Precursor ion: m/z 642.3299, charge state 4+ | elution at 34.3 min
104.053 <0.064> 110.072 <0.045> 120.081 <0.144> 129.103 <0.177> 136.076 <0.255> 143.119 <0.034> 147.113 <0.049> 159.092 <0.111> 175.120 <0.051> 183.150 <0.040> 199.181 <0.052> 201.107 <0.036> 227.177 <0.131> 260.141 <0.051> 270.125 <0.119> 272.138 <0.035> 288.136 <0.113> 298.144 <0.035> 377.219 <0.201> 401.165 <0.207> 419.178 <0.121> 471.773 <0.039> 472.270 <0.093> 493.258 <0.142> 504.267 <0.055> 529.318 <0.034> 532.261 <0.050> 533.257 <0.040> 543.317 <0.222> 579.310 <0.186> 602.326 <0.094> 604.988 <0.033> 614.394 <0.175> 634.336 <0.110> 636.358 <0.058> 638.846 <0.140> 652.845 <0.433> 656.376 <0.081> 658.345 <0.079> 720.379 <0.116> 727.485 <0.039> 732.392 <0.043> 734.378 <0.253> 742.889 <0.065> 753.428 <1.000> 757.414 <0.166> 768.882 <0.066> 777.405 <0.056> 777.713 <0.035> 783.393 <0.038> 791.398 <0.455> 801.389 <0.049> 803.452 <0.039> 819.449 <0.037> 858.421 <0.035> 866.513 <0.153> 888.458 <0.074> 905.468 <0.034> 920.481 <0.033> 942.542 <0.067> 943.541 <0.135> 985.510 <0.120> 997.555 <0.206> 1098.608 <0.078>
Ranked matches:
* RDGRPLEYIGFYNPMVDPAEVK: fairly high
Elemental formula: C116H176N30O34S
Explained intensity: 38%
Backbone bonds with an ion: 10 of 21
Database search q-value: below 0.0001
Species: Nitratidesulfovibrio vulgaris
Observed mass: 2565.290 Da
Residues the ladder does not order: R1-D2, G3-G10, P18-V21
Peak labels: imm M (104.053) | imm F (120.081) | y1-H2O (129.103) | imm Y (136.076) | y1 (147.113) | b2 (272.138) | int(PAE) (298.144) | y9^2 (493.258) | y5 (543.317) | b10^2 (579.310) | b11^2 (652.845) | y6 (658.345) | b12^2 (734.378) | y7 (757.414) | b13^2 (791.398) | y8 (888.458) | y9 (985.510)
Probable second peptide in the scan: WTMLPPEAALR, 2+, precursor 642.85. Ions: y1 (175.120) | b2 (288.136) | b3 (419.178) | b4 (532.261) | y6 (656.376) | y7 (753.428) | y8 (866.513) | y9 (997.555) | y10 (1098.608)

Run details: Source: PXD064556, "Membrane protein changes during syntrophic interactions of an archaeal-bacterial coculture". Species in the dataset: Nitratidesulfovibrio vulgaris str. Hildenborough and Methanococcus maripaludis S2. The enzyme used for digestion was trypsin. Note that the data were acquired on Orbitrap Exploris 480 with HCD fragmentation.